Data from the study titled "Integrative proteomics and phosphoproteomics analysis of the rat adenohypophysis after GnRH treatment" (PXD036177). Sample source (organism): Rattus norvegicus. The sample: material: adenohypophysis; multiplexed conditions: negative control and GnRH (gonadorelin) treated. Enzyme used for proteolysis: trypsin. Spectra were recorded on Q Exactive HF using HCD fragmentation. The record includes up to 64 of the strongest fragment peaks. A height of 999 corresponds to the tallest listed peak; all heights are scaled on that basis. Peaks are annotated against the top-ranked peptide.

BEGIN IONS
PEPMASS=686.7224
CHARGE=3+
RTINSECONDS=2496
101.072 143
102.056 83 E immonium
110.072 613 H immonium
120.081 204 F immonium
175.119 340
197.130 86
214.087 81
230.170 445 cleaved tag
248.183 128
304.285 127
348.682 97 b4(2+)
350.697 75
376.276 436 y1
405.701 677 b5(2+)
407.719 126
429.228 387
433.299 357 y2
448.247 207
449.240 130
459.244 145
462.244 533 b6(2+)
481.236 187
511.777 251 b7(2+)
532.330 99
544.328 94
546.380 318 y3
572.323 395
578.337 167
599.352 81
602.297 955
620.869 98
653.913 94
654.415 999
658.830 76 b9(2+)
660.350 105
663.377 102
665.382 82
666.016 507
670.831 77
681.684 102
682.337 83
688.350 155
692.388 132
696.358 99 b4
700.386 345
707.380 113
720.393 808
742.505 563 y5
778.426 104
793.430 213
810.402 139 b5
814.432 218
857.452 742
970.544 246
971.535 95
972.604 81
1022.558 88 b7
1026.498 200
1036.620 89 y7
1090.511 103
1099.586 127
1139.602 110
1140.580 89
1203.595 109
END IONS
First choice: (+229.16)-AEEHNIVFM(+15.99)PVIGK(+229.16)
Estimated probability: 0.99
Mods: a TMT 6/10/11-plex tag on the N-terminus, oxidation on M9 and a TMT 6/10/11-plex tag on K14; Elemental formula: C88[13C]8H154N20[15N]2O25S; Monoisotopic mass: 2057.1385 Da; Precursor mass error: +3.3 ppm; Source protein: Tuftelin-interacting protein 11 (Tfip11, Q5U2Y6); Order not shown by the fragments: A1-H4, F8-M9, P10-V11
Further peaks fit a co-eluting peptide: (+229.16)-DGGLQNM(+15.99)ELHGMIMLR (3+), giving y1 175.119, b3 459.244, y4 532.330, b4 572.323, b5 700.386, y6 720.393, b6 814.432, y7 857.452, b8 1090.511, y9 1099.586, b9 1203.595